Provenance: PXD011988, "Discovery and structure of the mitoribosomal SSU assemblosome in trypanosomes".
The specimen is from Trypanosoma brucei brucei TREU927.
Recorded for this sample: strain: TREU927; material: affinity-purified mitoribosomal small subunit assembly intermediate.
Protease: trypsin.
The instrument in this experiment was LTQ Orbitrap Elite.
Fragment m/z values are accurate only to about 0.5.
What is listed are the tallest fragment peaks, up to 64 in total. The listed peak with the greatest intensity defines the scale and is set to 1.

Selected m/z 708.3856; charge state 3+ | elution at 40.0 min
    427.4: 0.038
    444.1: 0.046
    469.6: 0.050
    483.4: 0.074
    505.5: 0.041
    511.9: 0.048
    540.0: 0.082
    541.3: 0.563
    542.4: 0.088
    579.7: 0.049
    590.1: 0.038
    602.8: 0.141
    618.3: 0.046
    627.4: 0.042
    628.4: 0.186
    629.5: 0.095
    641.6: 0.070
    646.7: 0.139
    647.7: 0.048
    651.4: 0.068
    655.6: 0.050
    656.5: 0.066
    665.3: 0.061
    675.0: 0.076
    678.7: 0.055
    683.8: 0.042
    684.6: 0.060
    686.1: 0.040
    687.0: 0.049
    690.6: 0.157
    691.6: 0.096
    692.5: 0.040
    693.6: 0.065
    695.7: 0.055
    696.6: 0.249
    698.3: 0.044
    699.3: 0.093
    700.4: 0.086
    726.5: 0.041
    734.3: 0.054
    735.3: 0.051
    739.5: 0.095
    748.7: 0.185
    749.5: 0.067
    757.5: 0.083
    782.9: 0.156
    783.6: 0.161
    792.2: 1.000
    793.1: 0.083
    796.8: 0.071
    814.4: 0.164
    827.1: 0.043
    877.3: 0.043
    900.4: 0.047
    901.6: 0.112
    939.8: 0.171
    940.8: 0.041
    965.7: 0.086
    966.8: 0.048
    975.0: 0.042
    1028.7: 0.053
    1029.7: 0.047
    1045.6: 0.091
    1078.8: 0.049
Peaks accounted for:
541.3	y5
628.4	y6
757.5	y7
814.4	y8
901.6	y9
1045.6	y11
686.1	y14^2+
656.5	b6
965.7	b9
1078.8	b10
540.0	b10^2+
655.6	b13^2+
748.7	b15^2+
792.2	b16^2+
939.8	b19^2+
975.0	b20^2+
646.7	b13-H2O^2+
739.5	y7-H2O or b15-H2O^2+
542.4	y5 M+1
629.5	y6 M+1
966.8	b9 M+1
Interpretation: LRADSLPVILGSSGESPPTAR
P(correct): 0.99
PTMs: none
Molecular formula: C91H155N27O31
Precursor error: -1.5 ppm
Explained intensity: 53%
Source protein: Uncharacterized protein (Tb09.160.3220, Q38F80)
Organism: Trypanosoma brucei
Neutral mass: 2122.135 Da